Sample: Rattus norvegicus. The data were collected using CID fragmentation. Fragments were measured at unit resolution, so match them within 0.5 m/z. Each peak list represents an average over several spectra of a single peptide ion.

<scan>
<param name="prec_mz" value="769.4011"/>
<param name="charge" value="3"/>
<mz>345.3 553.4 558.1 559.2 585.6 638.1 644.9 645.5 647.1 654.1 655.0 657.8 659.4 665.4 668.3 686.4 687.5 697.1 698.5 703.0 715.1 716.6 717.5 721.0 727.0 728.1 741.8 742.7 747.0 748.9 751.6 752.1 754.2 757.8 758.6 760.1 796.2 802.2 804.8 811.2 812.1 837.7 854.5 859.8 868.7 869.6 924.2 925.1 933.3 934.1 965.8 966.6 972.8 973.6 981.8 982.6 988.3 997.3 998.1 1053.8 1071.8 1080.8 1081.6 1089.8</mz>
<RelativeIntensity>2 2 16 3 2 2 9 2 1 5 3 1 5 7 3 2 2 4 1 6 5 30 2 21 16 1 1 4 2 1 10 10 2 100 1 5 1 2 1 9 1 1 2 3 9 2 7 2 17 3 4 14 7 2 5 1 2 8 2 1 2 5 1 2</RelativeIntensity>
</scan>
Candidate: EAIKEDNSIHWERPQKPTK, confident
Modified residues: none
Calculated mass: 2305.1815 Da
Intensity explained: 27%
Backbone bonds with an ion: 6 of 18
Order not fixed by the main ion series: E1-I3, N7-E12, R13-K16, P17-K19
Peaks accounted for: 644.9 [y10-18^2]; 668.3 [b6-18]; 721.0 [b18^3 or y18-17^3]; 727.0 [b12^2]; 811.2 [y13^2]; 868.7 [y14^2]; 933.3 [y15^2]; 966.6 [y8-17]; 981.8 [b16^2]; 997.3 [y16^2]